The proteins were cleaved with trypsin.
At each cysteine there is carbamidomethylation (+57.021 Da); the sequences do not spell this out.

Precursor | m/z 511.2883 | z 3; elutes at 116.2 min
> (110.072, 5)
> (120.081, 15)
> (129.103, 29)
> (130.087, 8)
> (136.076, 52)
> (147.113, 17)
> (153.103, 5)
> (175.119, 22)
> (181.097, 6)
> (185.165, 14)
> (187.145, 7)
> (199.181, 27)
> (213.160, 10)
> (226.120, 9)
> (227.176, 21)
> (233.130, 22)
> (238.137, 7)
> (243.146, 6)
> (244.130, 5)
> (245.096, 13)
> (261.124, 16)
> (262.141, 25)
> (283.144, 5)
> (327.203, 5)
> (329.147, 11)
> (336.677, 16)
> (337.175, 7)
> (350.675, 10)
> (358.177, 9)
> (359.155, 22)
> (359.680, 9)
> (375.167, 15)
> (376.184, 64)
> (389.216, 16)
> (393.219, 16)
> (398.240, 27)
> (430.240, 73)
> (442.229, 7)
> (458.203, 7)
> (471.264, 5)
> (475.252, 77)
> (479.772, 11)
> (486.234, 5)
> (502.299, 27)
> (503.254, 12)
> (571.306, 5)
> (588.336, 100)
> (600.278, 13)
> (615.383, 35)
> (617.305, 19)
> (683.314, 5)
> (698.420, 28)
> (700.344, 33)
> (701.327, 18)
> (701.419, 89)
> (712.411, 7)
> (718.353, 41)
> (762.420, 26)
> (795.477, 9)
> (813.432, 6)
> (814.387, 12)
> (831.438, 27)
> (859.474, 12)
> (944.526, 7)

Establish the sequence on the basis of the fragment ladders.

A precursor at m/z 511.2883 with charge 3+ means a neutral mass of 1530.843 Da.

From a start of water plus a proton (19.018), the y ions read from the C-terminal end:
y1 147.113: +128.095 = K
y2 262.141: +115.028 = D
y3 376.184: +114.043 = N
y4 475.252: +99.068 = V
y5 588.336: +113.084 = L/I
y6 701.419: +113.083 = L/I
Intact peptide (MH+) less the final y ion: 830.43 = a gap, left open

b series read N-terminus first; origin at a proton (1.007):
b2 243.146: +242.139 = a gap that could be E + L/I, or K + N
b ion 617.305: +374.159 = a gap, left open
b ion 718.353: +101.048 = T
b ion 831.438: +113.085 = L/I
b ion 944.526: +113.088 = L/I

These steps get as far as [242.139 Da][374.159 Da]TLLLVNDK, leaving the gaps open. Any L could be I.

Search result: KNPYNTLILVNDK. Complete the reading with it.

242.139: KN, 242.138 by calculation
374.159: PYN, 374.159 by calculation
Its calculated mass is 1530.841 Da, and the precursor gives 1530.843.

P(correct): 99%
Peak assignments: 147.113 [y1]; 262.141 [y2]; 376.184 [y3]; 475.252 [y4]; 588.336 [y5]; 701.419 [y6]; 243.146 [b2]; 617.305 [b5]; 718.353 [b6]; 359.680 [b6++]; 831.438 [b7]; 944.526 [b8]; 129.103 [y1-H2O]; 130.087 [y1-NH3]; 244.130 [y2-H2O]; 359.155 [y3-NH3]; 571.306 [y5-NH3]; 226.120 [b2-NH3]; 486.234 [b4-NH3]; 600.278 [b5-NH3]; 700.344 [b6-H2O]; 701.327 [b6-NH3]; 350.675 [b6-H2O++]; 813.432 [b7-H2O]; 185.165 [int LV-CO]; 199.181 [int LI-CO]; 213.160 [int LV]; 227.176 [int LI]; 327.203 [int LVN]; 329.147 [int VND]; 375.167 [int NPY]; 442.229 [int LVND]; 136.076 [Imm-Y]
Probable co-eluting peptide: YPM[Oxidation]LLVDR (2+), giving 175.119 [y1]; 261.124 [b2]; 389.216 [y3]; 502.299 [y4]; 615.383 [y5]; 762.420 [y6]; 859.474 [y7]